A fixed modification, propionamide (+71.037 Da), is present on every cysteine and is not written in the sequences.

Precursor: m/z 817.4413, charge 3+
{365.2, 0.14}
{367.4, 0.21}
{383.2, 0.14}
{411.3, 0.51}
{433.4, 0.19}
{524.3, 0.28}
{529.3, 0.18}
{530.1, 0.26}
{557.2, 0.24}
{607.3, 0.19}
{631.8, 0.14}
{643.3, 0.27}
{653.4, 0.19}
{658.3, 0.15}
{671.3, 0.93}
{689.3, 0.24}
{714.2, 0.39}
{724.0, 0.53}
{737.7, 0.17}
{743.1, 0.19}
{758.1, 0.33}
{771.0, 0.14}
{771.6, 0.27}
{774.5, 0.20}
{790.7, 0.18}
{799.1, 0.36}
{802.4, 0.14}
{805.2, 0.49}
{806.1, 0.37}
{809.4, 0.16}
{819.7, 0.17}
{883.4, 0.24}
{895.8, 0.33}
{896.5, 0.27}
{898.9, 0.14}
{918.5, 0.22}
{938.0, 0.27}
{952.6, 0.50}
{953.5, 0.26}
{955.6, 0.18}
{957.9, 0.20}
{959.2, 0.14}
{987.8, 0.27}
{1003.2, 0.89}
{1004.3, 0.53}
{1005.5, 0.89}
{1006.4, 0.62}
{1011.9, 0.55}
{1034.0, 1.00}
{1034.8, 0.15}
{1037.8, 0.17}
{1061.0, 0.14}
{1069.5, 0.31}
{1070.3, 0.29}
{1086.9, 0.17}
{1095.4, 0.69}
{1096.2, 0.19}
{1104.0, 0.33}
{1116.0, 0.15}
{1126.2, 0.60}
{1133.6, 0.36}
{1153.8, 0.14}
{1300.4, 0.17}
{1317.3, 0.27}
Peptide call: QALAYITKDDVVKSLFDDIAPK - 99%
Mods: none
Calculated monoisotopic mass: 2449.3104 Da
Share of listed intensity explained: 37%
Cleavages seen: 13 of 21
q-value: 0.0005
Measured neutral mass: 2449.302 Da
Order not shown by the fragments: Q1-A2, T7-D9, D10-V12, I19-A20, P21-K22
Explained peaks:
658.3: y6+
805.2: y7+
918.5: y8+
1005.5: y9+
1133.6: y10+
724.0: y13++
895.8: y16++
952.6: y17++
1034.0: y18++
1069.5: y19++
1126.2: y20++
1011.9: b18++
1104.0: b20++
530.1: b5-NH3+
743.1: b7-H2O+
1006.4: y9+ iso1

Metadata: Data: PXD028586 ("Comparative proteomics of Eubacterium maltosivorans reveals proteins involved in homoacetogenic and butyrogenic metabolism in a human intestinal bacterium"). Organism: Eubacterium maltosivorans. Experimental condition: material: cells; time: late exponential phase. Enzyme used for proteolysis: trypsin. The spectra come from LTQ Orbitrap, and fragmentation was by CID. The fragment scans are low resolution (about ±0.5 m/z).